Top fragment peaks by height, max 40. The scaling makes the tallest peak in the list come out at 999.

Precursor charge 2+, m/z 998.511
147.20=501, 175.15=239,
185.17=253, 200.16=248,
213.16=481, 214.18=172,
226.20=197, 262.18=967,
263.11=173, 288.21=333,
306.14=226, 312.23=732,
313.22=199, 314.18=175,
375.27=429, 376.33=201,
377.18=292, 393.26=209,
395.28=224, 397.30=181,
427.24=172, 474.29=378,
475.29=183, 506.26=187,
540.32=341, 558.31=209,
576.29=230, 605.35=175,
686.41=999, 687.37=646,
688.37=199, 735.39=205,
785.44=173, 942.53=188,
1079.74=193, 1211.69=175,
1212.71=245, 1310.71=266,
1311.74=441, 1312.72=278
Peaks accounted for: y2 +DK = 262.18 | y3 +I = 375.27 | y4 +V = 474.29 | y6 +PD = 686.41 | y7 +V = 785.44 | b2 +SS = 175.15 | b3 +M = 306.14 | b4 +A = 377.18 | b6 +QA = 576.29 | b12 = 1211.69 | b13 +V = 1310.71 | b3-H2O = 288.21 | b6-H2O = 558.31 | y1 or a2 = 147.20
Interpretation: SSMAQALQTHGVVPDVIDK (0.99)
Modified residues: none | Chemical formula: C85H142N24O29S | Theoretical neutral mass: 1995.0095 Da | Backbone bonds with an ion: 9 of 18 | From protein: Protein D2 isoform X1 (408516, A0A7M7IWK8) | Residues: 30-48 | Protein's organism: Apis mellifera | Precursor neutral mass: 1995.007 Da | Peptide ends: one end was not made by the enzyme

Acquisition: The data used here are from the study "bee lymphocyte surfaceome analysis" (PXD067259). This sample is of Apis mellifera origin. The sample: material: hemocytes; extract: cell-surface tryptic shaving peptides. Enzymatic digestion was performed using trypsin. Instrument = Orbitrap Exploris 240; fragmentation = HCD. MS2 resolution: low (0.5 m/z tolerance).